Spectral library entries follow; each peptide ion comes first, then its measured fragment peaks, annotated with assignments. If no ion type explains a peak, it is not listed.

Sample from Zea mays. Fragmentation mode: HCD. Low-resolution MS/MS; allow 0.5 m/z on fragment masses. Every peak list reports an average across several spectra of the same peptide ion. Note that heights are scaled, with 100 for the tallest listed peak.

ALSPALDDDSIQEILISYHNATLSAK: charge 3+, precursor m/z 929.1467
<peaks>
(136.04 | 45) Imm-Y
(147.18 | 27) y1
(157.14 | 62) a2
(185.17 | 100) b2
(201.19 | 27) y2-NH3
(244.22 | 17) a3
(272.19 | 19) b3
(305.33 | 16) y3
(369.31 | 15) b4
(440.37 | 19) b5
(573.35 | 18) y6-NH3
(686.41 | 15) y7-H2O
(704.54 | 24) y7
(705.57 | 14) y7 iso1
(839.18 | 55) y23^3+ or b16-H2O^2+
(841.55 | 41) y8
(842.58 | 16) y8 iso1
(844.63 | 18) y15^2+
(944.88 | 18) y17^2+
(1004.67 | 23) y9
(1005.61 | 17) y9 iso1
(1059.81 | 23) y19^2+
(1091.68 | 78) y10
(1092.68 | 50) y10 iso1
(1117.37 | 33) y20^2+
(1173.88 | 32) y21^2+
(1187.69 | 29) y11-NH3
(1188.68 | 14) y11-NH3 iso1
(1204.71 | 43) y11
(1205.75 | 38) y11 iso1
(1209.43 | 22) y22^2+
(1258.01 | 19) y23^2+
(1317.87 | 48) y12
(1318.85 | 26) y12 iso1
(1430.86 | 46) y13
(1431.86 | 27) y13 iso1
</peaks>
Conf.: 99%

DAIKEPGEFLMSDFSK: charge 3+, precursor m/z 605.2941
<peaks>
(120.14 | 100) Imm-F
(129.14 | 28) y1-H2O
(147.14 | 13) y1
(159.07 | 25) a2
(187.05 | 20) b2
(216.15 | 7) y2-H2O
(217.13 | 12) y2-NH3
(234.10 | 22) y2
(272.13 | 4) a3
(300.12 | 6) b3
(381.12 | 23) y3
(382.18 | 4) y3 iso1
(428.22 | 5) b4
(496.22 | 13) y4
(497.14 | 5) y4 iso1
(539.27 | 9) b5-H2O
(540.20 | 4) b5-H2O iso1
(557.29 | 15) b5
(558.24 | 4) b5 iso1
(583.24 | 45) y5
(584.20 | 13) y5 iso1
(654.32 | 6) b6
(696.29 | 7) y6-H2O
(711.36 | 9) b7
(714.30 | 74) y6
(715.30 | 29) y6 iso1
(822.41 | 5) b8-H2O
(827.34 | 27) y7
(828.38 | 11) y7 iso1
(840.38 | 28) b8
(841.42 | 16) b8 iso1
(974.39 | 9) y8
(975.43 | 4) y8 iso1
(987.48 | 22) b9
(988.46 | 11) b9 iso1
(1257.59 | 6) y11
(1258.62 | 4) y11 iso1
</peaks>
Conf.: 99%